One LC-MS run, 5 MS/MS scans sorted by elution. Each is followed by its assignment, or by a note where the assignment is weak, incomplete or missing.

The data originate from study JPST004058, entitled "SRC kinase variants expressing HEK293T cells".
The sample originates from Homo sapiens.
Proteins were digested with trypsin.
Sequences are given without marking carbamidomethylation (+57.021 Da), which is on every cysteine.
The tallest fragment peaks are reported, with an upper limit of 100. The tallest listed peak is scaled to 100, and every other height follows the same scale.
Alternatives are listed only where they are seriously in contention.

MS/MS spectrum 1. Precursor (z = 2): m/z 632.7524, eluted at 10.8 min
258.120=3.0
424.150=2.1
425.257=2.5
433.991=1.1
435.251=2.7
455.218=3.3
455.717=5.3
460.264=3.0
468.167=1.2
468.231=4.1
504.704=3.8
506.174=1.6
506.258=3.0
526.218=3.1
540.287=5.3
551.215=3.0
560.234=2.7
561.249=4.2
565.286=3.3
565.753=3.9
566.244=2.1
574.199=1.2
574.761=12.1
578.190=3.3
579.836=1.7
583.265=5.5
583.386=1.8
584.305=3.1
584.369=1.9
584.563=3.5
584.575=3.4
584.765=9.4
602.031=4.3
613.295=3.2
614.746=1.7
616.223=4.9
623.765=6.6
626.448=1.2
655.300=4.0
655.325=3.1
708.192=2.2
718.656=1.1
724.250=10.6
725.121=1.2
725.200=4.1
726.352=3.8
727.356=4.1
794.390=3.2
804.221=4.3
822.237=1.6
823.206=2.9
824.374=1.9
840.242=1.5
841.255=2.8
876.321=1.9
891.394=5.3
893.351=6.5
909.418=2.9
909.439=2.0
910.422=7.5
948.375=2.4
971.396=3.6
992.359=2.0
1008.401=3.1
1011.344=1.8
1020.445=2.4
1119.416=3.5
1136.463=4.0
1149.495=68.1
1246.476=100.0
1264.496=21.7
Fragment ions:
mz,ion
425.257,y(3)+ +LHR
540.287,y(4)+ +D
655.325,y(5)+ +D
726.352,y(6)+ +A
893.351,y(7)+ +S[Phospho]
840.242,b(7)+
876.321,y(7)-NH3+
909.418,y(8)-H3PO4+
455.218,y(8)-H3PO4++
1119.416,y(9)-NH3+
708.192,b(6)-NH3+
822.237,b(7)-H2O+
823.206,b(7)-NH3+
1264.496,parent+
Candidates:
1. QENS[Phospho]ADDLHR | good

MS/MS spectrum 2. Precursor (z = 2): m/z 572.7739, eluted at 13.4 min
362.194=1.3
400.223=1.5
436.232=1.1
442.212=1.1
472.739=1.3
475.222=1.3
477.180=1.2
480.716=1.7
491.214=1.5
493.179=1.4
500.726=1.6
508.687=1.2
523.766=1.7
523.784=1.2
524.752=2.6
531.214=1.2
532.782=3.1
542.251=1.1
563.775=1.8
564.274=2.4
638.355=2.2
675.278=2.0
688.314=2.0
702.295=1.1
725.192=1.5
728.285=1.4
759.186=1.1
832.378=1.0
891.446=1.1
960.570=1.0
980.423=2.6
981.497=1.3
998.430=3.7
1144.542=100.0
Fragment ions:
mz,ion
675.278,y(5)+
480.716,y(7)++ +ER
998.430,b(8)+
980.423,b(8)-H2O+
491.214,b(8)-NH3++
523.784,parent-H3PO4++
563.775,parent-H2O++
1144.542,parent+
564.274,parent-H2O++ M+1
Candidates:
1. ALERPY[Phospho]TSK | good

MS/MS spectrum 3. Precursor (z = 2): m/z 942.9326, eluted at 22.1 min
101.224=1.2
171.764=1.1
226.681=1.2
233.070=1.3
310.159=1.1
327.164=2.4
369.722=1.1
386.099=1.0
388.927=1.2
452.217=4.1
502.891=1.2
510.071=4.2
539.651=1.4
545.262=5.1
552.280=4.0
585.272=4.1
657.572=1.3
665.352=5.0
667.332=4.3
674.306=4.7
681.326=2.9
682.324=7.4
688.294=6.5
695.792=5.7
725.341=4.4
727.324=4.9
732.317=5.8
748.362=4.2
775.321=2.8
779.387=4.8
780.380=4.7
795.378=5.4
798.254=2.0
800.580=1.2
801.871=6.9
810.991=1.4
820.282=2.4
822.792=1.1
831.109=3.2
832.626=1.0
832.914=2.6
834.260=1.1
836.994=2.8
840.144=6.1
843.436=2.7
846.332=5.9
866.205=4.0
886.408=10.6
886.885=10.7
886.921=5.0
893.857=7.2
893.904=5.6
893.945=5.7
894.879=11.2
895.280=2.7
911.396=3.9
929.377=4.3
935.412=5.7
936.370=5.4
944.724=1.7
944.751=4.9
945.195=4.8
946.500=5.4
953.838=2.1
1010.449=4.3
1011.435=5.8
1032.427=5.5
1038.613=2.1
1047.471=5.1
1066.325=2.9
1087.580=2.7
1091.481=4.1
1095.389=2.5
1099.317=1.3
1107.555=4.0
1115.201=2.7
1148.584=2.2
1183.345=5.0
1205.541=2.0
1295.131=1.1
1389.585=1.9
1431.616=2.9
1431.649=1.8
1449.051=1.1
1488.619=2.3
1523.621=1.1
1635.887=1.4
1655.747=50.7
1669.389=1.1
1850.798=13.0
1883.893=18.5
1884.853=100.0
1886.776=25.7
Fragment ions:
mz,ion
843.436,y(7)+
1010.449,y(8)+ +S[Phospho]
1655.747,y(14)+
327.164,b(3)+ +TQP
552.280,b(5)+ +QP
681.326,b(6)+ +E
779.387,y(14)-H3PO4++
893.945,parent-H3PO4++
1884.853,parent+
Candidates:
1. TQPQPEPPS[Phospho]PDQQVTR | good

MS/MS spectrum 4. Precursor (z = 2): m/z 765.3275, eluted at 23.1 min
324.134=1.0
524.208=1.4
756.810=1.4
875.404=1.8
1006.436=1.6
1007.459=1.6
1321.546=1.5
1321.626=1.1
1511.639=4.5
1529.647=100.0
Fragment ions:
mz,ion
875.404,y(7)+
1006.436,y(8)+ +M
1321.546,y(11)+ +DAE
324.134,b(3)+ +HAD
524.208,b(5)+ +AE
756.810,parent-NH3++
1529.647,parent+
Candidates:
1. HADAEMTGY[Phospho]VVTR | fair

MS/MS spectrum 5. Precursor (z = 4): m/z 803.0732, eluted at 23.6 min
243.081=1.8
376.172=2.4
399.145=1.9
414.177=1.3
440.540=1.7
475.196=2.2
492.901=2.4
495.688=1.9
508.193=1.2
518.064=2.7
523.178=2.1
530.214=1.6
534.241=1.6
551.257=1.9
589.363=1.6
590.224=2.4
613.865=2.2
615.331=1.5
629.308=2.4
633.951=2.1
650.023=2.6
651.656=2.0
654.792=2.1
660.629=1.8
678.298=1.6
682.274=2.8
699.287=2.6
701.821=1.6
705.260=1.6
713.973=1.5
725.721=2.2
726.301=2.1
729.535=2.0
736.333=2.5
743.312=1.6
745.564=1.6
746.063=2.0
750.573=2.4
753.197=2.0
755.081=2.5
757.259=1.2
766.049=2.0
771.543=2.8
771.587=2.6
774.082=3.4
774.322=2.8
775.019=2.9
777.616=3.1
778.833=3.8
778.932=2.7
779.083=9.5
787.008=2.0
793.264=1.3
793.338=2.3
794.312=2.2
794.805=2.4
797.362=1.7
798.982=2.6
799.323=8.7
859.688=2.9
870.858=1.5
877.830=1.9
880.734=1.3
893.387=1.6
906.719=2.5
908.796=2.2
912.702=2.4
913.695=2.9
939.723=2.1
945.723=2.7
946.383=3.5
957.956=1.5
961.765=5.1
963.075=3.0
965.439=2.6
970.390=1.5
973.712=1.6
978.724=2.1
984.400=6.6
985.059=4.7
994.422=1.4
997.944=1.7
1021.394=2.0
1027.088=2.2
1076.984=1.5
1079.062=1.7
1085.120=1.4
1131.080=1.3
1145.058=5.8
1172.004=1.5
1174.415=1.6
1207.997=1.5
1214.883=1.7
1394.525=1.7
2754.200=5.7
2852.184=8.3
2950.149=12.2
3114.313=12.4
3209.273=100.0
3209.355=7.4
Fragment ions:
mz,ion
534.241,y(4)+
678.298,y(10)++
793.338,y(12)++ +DD
2950.149,y(23)+
475.196,b(4)+
590.224,b(5)+ +D
705.260,b(6)+ +D
799.323,b(19)+++
978.724,b(23)+++
399.145,y(6)-NH3++
629.308,y(10)-H3PO4++
2852.184,y(23)-H3PO4+
243.081,b(2)-NH3+
1394.525,b(22)-NH3++
3209.273,parent+
Candidates:
1. MQNTDDEERPQLS[Phospho]DDERQQLS[Phospho]EEEK | good